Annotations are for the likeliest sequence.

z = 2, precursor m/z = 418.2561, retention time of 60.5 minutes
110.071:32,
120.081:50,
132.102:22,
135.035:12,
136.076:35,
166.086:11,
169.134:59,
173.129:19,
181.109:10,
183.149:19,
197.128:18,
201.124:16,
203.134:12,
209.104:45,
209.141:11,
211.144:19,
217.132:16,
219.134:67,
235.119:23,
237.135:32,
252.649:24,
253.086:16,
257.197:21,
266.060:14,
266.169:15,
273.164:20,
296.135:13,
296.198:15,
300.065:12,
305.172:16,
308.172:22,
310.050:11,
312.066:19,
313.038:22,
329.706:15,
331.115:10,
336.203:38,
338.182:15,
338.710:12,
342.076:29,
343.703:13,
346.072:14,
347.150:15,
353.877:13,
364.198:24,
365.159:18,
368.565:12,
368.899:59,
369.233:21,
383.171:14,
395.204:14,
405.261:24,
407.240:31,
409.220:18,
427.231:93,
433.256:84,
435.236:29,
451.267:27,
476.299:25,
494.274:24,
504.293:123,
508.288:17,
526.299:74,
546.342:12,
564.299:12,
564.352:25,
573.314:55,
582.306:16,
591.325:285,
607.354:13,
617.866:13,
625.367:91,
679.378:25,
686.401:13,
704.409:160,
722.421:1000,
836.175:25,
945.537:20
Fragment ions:
* 132.102 = y1
* 219.134 = y2
* 427.231 = y4
* 526.299 = y5
* 625.367 = y6
* 722.421 = y7
* 211.144 = b2
* 546.342 = b5
* 704.409 = b7
* 201.124 = y2-18
* 409.220 = y4-18
* 508.288 = y5-18
* 607.354 = y6-18
* 686.401 = b7-18
* 343.703 = b7-18(2+)
* 183.149 = a2
* 169.134 = internal PV-28
* 181.109 = internal HA-28
* 197.128 = internal PV
* 209.104 = internal HA
* 209.141 = internal VH-28
* 237.135 = internal VH
* 296.135 = internal HAS
* 296.198 = internal PVV
* 308.172 = internal VHA
* 336.203 = internal VVH
* 395.204 = internal VHAS
* 407.240 = internal VVHA
* 433.256 = internal PVVH
* 504.293 = internal PVVHA
* 591.325 = internal PVVHAS
* 110.071 = immonium H
Best match: IPVVHASI 0.99
Theoretical neutral mass: 834.4963 Da; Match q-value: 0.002; Source protein: Eukaryotic translation initiation factor 6 (EIF6, P56537); Protein positions: 46-53

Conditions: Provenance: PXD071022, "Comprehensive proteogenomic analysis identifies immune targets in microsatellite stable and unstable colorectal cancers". Origin (species): Homo sapiens. Experimental condition: material: primary tumor tissue (colon); clinical group: colorectal adenocarcinoma; extract: HLA class I peptides (W6/32 immunoprecipitation). Note that the peptides were measured with no protease digestion. Measurements were performed with Orbitrap Ascend as the instrument.